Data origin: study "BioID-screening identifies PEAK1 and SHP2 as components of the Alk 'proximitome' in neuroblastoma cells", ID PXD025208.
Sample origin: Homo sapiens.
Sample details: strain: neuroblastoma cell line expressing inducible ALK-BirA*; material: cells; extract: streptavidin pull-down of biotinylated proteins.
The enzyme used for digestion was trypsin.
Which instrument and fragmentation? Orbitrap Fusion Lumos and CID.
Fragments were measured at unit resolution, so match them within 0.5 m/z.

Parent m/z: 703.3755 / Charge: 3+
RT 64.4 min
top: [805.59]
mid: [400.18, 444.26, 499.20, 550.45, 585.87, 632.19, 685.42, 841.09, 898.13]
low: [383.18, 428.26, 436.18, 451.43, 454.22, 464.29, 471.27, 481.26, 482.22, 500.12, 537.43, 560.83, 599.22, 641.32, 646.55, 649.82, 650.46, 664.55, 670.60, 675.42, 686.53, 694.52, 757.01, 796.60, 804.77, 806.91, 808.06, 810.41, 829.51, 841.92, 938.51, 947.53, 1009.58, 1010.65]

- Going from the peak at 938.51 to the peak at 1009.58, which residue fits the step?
  The spacing of 71.07 matches alanine (A), whose residue mass is 71.04.

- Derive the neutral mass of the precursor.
  (m/z − 1.00728) × 3 = 2107.105 Da.

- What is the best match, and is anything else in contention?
  - VDVNAPDVQAPDWHLK[TMTpro] 0.99

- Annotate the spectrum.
  m/z 400.18: a4
m/z 444.26: y4^2+
m/z 451.43: y1
m/z 482.22: b5-17
m/z 499.20: b5
m/z 500.12: b5 isotope
m/z 550.45: y6^2+
m/z 585.87: y7^2+
m/z 632.19: y14^3+
m/z 649.82: y8^2+
m/z 670.60: y15^3+
m/z 805.59: y11^2+
m/z 841.09: y12^2+
m/z 898.13: y13^2+
m/z 938.51: b9
m/z 1009.58: b10

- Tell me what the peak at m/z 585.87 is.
  The peak at m/z 585.87 is assigned to y7^2+, which represents the last 7 residues (APDWHLK), charge 2+.

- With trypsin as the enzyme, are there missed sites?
  It has none.